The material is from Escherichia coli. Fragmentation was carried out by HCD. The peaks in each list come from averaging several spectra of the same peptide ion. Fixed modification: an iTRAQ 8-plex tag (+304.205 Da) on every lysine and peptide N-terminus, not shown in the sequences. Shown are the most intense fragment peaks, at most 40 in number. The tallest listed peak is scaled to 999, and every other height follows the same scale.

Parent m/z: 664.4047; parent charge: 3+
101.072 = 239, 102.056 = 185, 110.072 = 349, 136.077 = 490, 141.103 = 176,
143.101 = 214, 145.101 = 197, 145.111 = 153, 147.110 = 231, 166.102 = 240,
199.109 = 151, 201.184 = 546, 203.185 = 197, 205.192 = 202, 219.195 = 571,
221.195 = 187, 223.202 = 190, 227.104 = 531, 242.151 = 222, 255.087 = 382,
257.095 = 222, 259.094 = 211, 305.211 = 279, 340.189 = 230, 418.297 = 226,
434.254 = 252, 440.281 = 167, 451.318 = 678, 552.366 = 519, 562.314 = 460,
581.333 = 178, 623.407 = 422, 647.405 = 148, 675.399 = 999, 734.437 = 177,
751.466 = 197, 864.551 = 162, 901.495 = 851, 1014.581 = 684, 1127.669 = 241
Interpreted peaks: 451.318 [y1], 552.366 [y2], 623.407 [y3], 751.466 [y4], 864.551 [y5], 434.254 [b1], 562.314 [b2], 675.399 [b3], 901.495 [b5], 1014.581 [b6], 1127.669 [b7], 734.437 [y4-NH3], 647.405 [a3], 199.109 [internal-PE-CO], 227.104 [internal-PE], 242.151 [internal-QL], 340.189 [internal-LPE], 101.072 [Q immonium], 102.056 [E immonium], 305.211 [intact tag]
Match: EQLPELILQATK
Confidence in the match: almost certain, 99%
Monoisotopic mass: 1990.1924 Da
Matched intensity: 59%
Backbone bonds with an ion: 10 of 11